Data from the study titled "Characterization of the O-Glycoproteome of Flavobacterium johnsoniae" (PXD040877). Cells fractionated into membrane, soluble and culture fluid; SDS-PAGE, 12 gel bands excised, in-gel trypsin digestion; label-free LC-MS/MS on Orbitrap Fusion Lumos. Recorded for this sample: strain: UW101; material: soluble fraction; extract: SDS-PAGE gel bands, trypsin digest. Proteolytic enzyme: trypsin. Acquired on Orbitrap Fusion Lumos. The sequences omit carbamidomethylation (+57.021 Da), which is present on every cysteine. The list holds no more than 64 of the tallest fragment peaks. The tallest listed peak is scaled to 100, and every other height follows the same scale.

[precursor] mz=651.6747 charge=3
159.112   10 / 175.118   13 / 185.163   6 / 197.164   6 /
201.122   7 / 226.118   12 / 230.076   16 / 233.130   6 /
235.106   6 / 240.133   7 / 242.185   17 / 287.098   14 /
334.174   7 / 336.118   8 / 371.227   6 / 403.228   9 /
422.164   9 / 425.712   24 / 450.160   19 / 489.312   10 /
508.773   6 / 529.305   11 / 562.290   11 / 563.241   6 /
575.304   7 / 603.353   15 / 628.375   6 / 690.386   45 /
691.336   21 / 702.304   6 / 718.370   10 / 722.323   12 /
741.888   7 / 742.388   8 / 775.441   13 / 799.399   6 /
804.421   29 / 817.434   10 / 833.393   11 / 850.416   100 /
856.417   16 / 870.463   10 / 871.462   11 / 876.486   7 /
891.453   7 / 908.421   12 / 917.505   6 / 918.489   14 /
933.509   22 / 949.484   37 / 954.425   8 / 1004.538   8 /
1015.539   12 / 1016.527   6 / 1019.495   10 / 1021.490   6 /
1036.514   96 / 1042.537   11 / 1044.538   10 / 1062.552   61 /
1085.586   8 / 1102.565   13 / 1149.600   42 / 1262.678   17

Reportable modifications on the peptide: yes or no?
Negative.

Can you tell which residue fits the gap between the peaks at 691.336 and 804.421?
Difference 113.085, in line with leucine or isoleucine (L/I) (residue mass 113.084).

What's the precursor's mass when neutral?
1952.002 Da, found by subtracting 1.00728 from the m/z and multiplying the difference by 3.

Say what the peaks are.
{"201.122": "int LS", "230.076": "int ND", "242.185": "b2", "287.098": "int NDG", "334.174": "int GYL", "336.118": "int DGY", "425.712": "y7²⁺", "450.160": "int NDGY", "489.312": "y4", "575.304": "y10²⁺", "603.353": "y5", "690.386": "y6", "691.336": "b6", "741.888": "y13²⁺", "742.388": "y13²⁺ isotope", "799.399": "y14²⁺", "804.421": "b7", "833.393": "y7-NH3", "850.416": "y7", "856.417": "y15²⁺", "917.505": "b8", "949.484": "y8", "1004.538": "b9", "1019.495": "y9-NH3", "1036.514": "y9", "1085.586": "b10-H2O", "1149.600": "y10", "1262.678": "y11"}

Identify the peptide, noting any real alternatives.
LKNDGYLLSVCSNSVRK [almost certain, 99%]

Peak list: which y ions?
y4, y5, y6, y7, y8, y9, y10, y11, y13, y14 and y15.